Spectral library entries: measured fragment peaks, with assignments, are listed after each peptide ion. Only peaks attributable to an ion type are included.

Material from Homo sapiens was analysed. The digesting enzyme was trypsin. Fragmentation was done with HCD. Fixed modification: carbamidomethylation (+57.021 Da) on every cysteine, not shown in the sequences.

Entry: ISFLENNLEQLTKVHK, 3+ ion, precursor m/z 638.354
110.071 (51%) (imm(H))
120.081 (100%) (imm(F))
129.102 (97%) (y1-H2O)
147.113 (25%) (y1)
201.123 (21%) (b2)
207.113 (11%) (SF-CO internal)
215.139 (10%) (LT internal)
235.107 (10%) (SF internal)
284.172 (12%) (y2)
330.182 (9%) (b3-H2O)
612.383 (7%) (y5)
662.374 (6%) (y11(2+))
717.888 (6%) (y12-H2O(2+))
726.894 (10%) (y12(2+))
783.439 (8%) (y13(2+))
856.970 (9%) (y14(2+))
900.488 (12%) (y15(2+))
982.569 (13%) (y8)
Chance of being right: 99%